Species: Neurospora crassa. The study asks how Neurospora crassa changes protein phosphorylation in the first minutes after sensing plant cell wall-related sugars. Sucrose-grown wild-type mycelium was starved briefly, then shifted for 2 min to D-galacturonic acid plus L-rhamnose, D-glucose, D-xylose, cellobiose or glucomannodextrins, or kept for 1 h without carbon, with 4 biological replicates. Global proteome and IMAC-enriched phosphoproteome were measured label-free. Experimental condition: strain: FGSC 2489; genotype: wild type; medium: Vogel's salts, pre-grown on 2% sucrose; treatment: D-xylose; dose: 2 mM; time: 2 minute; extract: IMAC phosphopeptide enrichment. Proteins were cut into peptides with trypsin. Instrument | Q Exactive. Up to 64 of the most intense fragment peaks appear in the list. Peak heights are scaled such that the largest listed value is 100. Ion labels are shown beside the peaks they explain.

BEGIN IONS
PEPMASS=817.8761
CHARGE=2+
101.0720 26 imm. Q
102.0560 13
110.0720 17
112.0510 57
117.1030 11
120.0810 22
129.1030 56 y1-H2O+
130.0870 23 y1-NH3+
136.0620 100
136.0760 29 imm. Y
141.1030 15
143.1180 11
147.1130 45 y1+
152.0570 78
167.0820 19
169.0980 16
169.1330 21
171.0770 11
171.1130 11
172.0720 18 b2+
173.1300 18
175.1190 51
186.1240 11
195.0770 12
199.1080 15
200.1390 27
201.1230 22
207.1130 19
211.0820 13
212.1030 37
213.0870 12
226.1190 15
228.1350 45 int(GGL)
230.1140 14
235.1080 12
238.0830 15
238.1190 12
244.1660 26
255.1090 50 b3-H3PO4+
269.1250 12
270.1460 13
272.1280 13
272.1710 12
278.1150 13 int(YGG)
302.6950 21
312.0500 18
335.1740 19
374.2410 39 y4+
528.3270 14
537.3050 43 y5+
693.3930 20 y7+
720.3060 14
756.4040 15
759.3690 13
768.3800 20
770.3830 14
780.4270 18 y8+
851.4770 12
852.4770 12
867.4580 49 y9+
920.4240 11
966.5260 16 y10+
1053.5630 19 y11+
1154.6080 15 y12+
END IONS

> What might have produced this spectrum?
NGT(ph)QTSVSSGVYGGLK (0.98)